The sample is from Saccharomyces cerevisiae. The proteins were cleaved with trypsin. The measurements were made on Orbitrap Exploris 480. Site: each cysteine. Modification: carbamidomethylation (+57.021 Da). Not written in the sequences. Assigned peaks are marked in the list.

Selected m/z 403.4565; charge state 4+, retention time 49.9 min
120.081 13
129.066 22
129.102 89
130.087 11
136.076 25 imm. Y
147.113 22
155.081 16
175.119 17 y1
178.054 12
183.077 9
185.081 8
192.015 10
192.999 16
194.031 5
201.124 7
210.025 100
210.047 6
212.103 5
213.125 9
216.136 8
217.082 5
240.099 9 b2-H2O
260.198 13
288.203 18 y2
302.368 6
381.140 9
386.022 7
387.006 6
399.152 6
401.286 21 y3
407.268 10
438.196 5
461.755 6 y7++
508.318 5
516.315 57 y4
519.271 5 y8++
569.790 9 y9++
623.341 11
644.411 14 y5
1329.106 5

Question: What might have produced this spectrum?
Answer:
1. EQSKTDDYKDIIR - confident, 99%

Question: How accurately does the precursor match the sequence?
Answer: Calc. m/z 403.4560, error +1.3 ppm.

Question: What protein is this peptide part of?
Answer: ATP-dependent permease MDL2, mitochondrial (MDL2, P33311), residues 95 to 107.

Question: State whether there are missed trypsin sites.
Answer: 2 missed, following K4 and K9.